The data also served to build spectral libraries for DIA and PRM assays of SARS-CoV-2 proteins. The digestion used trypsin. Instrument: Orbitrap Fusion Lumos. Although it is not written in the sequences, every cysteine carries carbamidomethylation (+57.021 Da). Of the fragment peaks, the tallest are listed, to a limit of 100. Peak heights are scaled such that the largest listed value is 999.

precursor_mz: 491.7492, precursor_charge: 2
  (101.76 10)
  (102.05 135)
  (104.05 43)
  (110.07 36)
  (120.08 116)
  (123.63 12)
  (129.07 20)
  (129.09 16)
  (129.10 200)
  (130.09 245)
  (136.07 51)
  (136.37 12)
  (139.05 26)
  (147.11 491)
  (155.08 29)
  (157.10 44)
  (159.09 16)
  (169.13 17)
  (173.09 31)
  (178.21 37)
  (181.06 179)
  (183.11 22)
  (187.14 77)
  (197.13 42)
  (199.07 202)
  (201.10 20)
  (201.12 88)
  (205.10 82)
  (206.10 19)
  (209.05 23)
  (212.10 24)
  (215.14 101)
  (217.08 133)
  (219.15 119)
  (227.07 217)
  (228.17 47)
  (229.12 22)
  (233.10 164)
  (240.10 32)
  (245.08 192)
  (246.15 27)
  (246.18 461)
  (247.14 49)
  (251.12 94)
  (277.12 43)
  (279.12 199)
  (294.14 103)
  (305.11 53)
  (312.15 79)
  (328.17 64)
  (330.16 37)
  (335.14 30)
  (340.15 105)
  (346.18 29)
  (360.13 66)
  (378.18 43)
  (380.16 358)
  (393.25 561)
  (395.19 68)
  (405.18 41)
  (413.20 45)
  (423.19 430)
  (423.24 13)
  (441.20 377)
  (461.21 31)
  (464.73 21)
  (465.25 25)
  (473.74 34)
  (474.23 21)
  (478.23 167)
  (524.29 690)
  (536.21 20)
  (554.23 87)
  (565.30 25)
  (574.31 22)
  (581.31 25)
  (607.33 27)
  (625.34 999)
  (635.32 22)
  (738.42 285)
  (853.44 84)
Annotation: 102.05 a(1), 104.05 imm M, 120.08 imm F, 129.10 y(1)-H2O, 130.09 y(1)-NH3, 147.11 y(1), 187.14 int LT-CO, 197.13 int LT-H2O, 201.12 int DL-CO, 205.10 int TM-CO, 215.14 int LT, 217.08 a(2), 219.15 int FV-CO, 227.07 b(2)-H2O, 228.17 y(2)-H2O, 229.12 int DL, 233.10 int TM, 245.08 b(2), 246.18 y(2), 247.14 int FV, 251.12 int MF-CO, 279.12 int MF, 328.17 int LTM-H2O, 330.16 a(3), 340.15 b(3)-H2O, 346.18 int LTM, 378.18 int MFV, 380.16 int TMF, 393.25 y(3), 441.20 b(4)-H2O, 524.29 y(4), 607.33 y(5)-H2O, 625.34 y(5), 738.42 y(6), 853.44 y(7)
Peptide: EDLTMFVK [0.99]
Molecular formula: C44H71N9O14S; Intensity explained: 75%; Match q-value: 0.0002; Precursor neutral mass: 981.484 Da; Order not fixed by the main ion series: none